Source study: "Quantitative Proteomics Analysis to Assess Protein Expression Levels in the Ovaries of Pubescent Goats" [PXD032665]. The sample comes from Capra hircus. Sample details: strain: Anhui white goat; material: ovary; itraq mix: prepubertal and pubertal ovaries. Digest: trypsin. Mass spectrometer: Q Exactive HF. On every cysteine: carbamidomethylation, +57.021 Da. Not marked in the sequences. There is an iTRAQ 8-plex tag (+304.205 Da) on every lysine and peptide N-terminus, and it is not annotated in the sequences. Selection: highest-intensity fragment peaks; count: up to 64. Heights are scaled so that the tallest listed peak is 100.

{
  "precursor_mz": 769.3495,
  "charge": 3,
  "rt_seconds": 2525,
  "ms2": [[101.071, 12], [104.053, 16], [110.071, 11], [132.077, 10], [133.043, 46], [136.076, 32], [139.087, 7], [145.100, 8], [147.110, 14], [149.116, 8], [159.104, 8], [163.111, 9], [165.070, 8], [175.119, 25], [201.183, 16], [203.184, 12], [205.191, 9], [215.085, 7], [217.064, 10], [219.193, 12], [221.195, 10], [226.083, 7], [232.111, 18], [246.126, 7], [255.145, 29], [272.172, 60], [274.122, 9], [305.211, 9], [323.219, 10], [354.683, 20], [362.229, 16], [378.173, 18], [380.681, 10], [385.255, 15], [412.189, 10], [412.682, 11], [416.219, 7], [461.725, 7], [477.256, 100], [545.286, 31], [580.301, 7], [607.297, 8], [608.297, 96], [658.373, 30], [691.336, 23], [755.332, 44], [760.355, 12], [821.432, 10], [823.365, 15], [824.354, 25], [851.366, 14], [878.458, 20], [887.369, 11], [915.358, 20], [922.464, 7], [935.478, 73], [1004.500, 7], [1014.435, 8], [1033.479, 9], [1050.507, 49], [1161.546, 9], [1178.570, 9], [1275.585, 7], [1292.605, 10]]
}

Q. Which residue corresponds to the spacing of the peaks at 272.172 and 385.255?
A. Between the peaks lies a gap of 113.083, matching leucine or isoleucine (L/I), for which the residue mass is 113.084.

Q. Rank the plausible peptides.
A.
#1 GDMM(+15.99)CVNQN(+0.98)GGYLCIPR | 0.98

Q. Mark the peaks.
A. 101.071 = imm. Q, 104.053 = imm. M, 133.043 = imm. C(cam), 136.076 = imm. Y, 175.119 = y1, 246.126 = LC-CO internal, 255.145 = y2-NH3, 272.172 = y2, 274.122 = LC internal, 305.211 = cleaved tag, 362.229 = b1, 385.255 = y3, 477.256 = b2, 545.286 = y4, 580.301 = a3, 608.297 = b3, 658.373 = y5, 691.336 = b4-CH4SO, 755.332 = b4, 821.432 = y6, 851.366 = b5-CH4SO, 878.458 = y7, 887.369 = a5, 915.358 = b5, 935.478 = y8, 1014.435 = b6, 1033.479 = y9-NH3, 1050.507 = y9, 1161.546 = y10-NH3, 1178.570 = y10, 1275.585 = y11-NH3, 1292.605 = y11

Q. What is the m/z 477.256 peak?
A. For m/z 477.256, the assignment is b2: the first 2 residues (GD), charge 1+.

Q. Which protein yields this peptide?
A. Fibulin-5 (FBLN5, A0A8C2PBW8), residues 68 to 84.

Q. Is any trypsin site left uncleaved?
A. The peptide contains none.

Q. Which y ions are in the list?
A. y1, y2, y3, y4, y5, y6, y7, y8, y9, y10 and y11.